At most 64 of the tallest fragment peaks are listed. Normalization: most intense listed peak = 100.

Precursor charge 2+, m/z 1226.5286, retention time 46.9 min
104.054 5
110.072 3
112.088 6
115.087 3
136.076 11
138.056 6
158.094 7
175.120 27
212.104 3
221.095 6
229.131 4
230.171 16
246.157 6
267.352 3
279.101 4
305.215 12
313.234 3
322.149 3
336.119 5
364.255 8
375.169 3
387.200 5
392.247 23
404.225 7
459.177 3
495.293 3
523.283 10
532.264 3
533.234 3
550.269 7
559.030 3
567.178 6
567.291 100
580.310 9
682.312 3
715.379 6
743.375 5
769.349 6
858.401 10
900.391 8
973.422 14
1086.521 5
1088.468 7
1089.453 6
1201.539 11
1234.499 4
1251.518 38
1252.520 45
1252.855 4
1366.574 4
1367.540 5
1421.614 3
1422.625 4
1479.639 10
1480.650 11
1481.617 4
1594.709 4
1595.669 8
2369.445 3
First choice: [+304.2071]-SMGYDDLDYGMMSDYGTAR
Match confidence: 99%
Could also be: -
Chemical formula: C97[13C]7H155N23[15N]2O37S3; Calculated mass: 2451.0353 Da; Backbone bonds with an ion: 16 of 18; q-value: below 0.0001; Measured neutral mass: 2451.043 Da; Residues whose order the peaks leave open: Y9-G10, G16-T17
Fragment assignments: 104.054: imm M; 112.088: imm R-NH3; 136.076: imm Y; 158.094: y1-NH3; 175.120: y1; 229.131: y2-NH3; 246.157: y2; 305.215: whole tag; 336.119: internal-GYD; 364.255: a1; 387.200: y4-NH3; 392.247: b1; 404.225: y4; 459.177: internal-DDLD; 495.293: a2; 523.283: b2; 550.269: y5-NH3; 567.291: y5; 580.310: b3; 682.312: y6; 715.379: a4; 743.375: b4; 769.349: y7; 858.401: b5; 900.391: y8; 973.422: b6; 1086.521: b7; 1201.539: b8; 1234.499: y11-NH3; 1251.518: y11; 1252.520: y11 isotope; 1421.614: b10; 1422.625: b10 isotope; 1479.639: y13; 1480.650: y13 isotope

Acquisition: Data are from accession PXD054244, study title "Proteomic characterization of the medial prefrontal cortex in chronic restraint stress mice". The material is from Mus musculus. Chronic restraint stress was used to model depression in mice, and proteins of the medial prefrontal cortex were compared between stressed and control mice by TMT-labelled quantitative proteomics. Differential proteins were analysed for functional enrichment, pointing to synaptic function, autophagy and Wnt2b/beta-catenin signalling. Sample conditions: material: medial prefrontal cortex. Protein digestion was performed with trypsin. The instrument was Orbitrap Fusion Lumos.